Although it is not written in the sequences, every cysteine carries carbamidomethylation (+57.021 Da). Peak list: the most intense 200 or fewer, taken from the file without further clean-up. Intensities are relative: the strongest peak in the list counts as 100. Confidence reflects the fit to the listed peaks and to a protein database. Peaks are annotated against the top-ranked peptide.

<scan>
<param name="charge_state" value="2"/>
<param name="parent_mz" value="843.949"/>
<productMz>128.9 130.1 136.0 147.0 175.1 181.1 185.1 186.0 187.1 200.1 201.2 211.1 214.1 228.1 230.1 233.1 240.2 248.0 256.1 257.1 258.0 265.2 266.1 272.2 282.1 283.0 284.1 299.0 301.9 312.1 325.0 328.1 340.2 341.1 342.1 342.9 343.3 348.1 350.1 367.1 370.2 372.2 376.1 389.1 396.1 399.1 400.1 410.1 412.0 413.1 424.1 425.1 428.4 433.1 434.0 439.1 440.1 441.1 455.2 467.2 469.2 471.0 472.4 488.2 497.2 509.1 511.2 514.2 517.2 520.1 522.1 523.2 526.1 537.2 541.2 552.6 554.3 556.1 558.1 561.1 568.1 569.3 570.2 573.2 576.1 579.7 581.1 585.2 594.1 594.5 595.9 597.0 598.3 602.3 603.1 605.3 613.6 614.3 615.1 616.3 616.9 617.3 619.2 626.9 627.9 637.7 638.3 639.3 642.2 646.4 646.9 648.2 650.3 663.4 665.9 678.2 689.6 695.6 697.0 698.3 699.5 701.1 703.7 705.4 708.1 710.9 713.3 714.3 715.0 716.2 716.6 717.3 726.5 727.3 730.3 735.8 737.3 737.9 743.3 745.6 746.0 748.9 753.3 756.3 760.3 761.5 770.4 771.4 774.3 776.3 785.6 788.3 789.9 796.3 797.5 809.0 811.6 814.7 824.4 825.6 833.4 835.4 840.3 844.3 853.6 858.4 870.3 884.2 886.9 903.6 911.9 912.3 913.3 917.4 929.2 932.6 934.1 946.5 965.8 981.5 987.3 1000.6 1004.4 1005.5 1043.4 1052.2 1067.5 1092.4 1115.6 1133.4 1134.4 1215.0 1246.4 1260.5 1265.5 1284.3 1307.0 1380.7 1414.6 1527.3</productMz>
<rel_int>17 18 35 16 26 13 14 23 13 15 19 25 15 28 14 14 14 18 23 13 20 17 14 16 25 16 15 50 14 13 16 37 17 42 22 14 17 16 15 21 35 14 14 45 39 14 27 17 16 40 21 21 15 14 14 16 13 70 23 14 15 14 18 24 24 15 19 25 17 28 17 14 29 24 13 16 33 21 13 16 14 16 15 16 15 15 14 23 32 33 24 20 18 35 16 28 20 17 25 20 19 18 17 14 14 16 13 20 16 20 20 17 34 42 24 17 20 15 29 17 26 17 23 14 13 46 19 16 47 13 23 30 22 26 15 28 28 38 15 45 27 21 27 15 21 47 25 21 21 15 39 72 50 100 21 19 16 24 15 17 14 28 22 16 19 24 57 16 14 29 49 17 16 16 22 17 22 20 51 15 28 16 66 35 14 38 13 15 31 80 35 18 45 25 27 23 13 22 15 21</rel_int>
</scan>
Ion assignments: y1 at 147.0; y3 at 389.1; y4 at 488.2; y5 at 602.3; y7 at 788.3; y8 at 917.4; y9 at 1004.4; y10 at 1133.4; y11 at 1246.4; b3 at 256.1; b4 at 370.2; b5 at 441.1; b6 at 554.3; y2-H2O at 258.0; y5-NH3 at 585.2; b5-NH3 at 424.1; b6-NH3 at 537.2; a3 at 228.1; a5 at 413.1; b8 or y7-H2O at 770.4; y5 isotope at 603.1; y9 isotope at 1005.5; y10 isotope at 1134.4
Interpretation: AALNAIESESVNVLEK
Reliability: 0.99
Calculated monoisotopic mass: 1685.8836 Da
Intensity explained: 18%
Backbone bonds with an ion: 11 of 15
Protein match: TPR repeat (Tery_3364, Q10Z58)
Organism: Trichodesmium erythraeum
Neutral mass: 1685.883 Da

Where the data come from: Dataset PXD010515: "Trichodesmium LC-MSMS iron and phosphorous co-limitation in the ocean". Organism(s): Trichodesmium erythraeum IMS101. Trichodesmium erythraeum IMS101 was grown under replete, iron-limited, phosphorus-limited and Fe/P co-limited conditions. Cell lines had been selected under 380 or 750 ppm CO2 for about 7 years. The study compares label-free proteomes across nutrient and CO2 treatments with three biological replicates each. Recorded for this sample: strain: IMS101. The protein sample was treated with trypsin for digestion. The spectra were recorded on Orbitrap Fusion. The fragment scans are low resolution (about ±0.5 m/z).